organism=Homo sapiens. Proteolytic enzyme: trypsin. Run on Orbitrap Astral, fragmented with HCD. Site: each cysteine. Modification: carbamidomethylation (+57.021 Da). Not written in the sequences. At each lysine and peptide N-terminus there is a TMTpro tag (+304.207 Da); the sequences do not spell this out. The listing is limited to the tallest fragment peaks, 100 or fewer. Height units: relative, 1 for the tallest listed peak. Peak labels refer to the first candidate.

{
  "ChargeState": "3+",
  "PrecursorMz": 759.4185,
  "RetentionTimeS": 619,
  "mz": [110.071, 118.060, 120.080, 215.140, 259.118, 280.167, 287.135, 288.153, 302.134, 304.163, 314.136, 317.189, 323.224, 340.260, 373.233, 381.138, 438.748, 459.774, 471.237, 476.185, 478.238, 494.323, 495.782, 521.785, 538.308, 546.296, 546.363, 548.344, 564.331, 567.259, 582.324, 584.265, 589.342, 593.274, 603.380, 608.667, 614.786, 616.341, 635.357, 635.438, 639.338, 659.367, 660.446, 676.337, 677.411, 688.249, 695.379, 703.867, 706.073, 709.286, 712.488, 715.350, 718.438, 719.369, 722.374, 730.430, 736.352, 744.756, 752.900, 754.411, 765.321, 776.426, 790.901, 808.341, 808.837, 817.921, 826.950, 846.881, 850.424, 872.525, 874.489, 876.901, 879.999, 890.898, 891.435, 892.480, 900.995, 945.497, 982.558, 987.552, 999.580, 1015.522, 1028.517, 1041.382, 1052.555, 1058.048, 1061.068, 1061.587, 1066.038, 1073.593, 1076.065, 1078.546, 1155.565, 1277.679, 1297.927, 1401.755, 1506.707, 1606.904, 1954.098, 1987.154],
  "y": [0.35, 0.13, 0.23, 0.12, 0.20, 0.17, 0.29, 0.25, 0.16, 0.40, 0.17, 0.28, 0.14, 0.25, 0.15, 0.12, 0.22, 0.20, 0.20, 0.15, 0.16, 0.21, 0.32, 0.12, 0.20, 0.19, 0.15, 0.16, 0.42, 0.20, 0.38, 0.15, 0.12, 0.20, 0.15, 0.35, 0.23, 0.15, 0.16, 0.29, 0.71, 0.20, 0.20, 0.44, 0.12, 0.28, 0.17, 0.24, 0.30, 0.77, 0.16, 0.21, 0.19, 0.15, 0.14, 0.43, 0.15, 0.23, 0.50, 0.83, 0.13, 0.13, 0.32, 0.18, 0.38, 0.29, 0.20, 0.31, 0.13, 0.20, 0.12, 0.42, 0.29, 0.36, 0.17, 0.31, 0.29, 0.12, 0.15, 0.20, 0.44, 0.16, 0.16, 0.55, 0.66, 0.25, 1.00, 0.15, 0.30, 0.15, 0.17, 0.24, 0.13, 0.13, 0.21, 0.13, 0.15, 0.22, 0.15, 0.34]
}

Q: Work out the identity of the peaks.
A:
y2-NH3: 287.135
y2: 304.163
b3++: 317.189
b7++: 538.308
y4: 546.296
b3-NH3: 616.341
b9++: 639.338
y5: 659.367
b11++: 752.900
b6-NH3: 945.497
y8-NH3: 982.558
y8: 999.580
b9: 1277.679
y12: 1401.755

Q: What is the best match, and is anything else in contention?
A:
1. GDRIESLSDQVLLLEER - 99%

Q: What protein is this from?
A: Epidermal growth factor-like protein 8 (EGFL8, Q99944), residues 259 to 275.

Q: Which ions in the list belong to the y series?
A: y2, y4, y5, y8 and y12.

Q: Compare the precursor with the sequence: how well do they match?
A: The calculated m/z equals 759.4188; accordingly, the error equals -0.3 ppm.